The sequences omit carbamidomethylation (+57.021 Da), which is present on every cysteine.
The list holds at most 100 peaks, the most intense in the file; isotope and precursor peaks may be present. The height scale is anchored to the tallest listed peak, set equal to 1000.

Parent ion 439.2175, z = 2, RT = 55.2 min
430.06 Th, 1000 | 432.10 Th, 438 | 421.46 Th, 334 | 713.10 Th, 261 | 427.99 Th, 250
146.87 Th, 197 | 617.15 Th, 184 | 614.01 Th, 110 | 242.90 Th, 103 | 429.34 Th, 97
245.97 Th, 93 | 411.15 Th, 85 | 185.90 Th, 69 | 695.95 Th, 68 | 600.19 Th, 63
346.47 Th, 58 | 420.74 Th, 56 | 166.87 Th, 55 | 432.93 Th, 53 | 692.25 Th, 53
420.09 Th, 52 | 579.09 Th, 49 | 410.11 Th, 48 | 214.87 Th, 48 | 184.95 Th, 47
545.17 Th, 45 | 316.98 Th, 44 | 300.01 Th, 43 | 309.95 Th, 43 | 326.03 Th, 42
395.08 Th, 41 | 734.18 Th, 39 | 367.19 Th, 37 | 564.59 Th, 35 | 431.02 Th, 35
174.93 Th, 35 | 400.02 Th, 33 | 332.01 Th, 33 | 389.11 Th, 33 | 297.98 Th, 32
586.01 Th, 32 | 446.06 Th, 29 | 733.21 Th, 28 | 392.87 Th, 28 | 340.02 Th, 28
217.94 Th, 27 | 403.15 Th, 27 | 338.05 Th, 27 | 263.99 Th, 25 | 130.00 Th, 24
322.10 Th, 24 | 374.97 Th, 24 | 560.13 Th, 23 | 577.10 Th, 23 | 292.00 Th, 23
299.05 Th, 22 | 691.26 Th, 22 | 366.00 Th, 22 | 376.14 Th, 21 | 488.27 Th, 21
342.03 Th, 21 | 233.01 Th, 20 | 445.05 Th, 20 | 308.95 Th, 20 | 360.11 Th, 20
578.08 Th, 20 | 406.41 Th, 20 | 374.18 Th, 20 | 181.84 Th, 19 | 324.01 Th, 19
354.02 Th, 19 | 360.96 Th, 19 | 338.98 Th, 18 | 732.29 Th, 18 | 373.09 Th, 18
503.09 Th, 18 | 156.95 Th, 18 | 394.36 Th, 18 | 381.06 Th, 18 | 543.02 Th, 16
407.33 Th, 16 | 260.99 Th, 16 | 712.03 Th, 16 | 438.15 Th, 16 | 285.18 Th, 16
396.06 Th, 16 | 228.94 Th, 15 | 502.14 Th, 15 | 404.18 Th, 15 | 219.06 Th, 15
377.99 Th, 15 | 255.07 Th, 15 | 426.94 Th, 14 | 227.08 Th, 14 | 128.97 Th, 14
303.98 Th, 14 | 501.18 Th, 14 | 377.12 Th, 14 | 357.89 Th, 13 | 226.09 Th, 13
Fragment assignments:
mz,ion
146.87,y1
245.97,y2
432.10,y3
560.13,y4
617.15,y5
446.06,b4
600.19,y5-NH3
242.90,b2-H2O
300.01,b3-H2O
427.99,b4-H2O
614.01,b5-H2O
713.10,b6-H2O
233.01,a2
430.06,p-H2O 2+
432.93,y3 isotope
Candidates:
* EMGQWVK (confidence 99%)
PTMs: none
Molecular formula: C39H60N10O11S
Mass error: +4.6 ppm
Matched intensity: 51%
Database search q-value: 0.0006
Protein match: NADPH-dependent curcumin reductase (curA, P76113)
Location: 298-304
Neutral mass: 876.420 Da

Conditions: Organism: Escherichia coli. Recorded for this sample: material: cells. Proteins were digested with trypsin. Run on LTQ Orbitrap Elite, fragmented with CID. Fragment masses are of low resolution, good to about 0.5 m/z.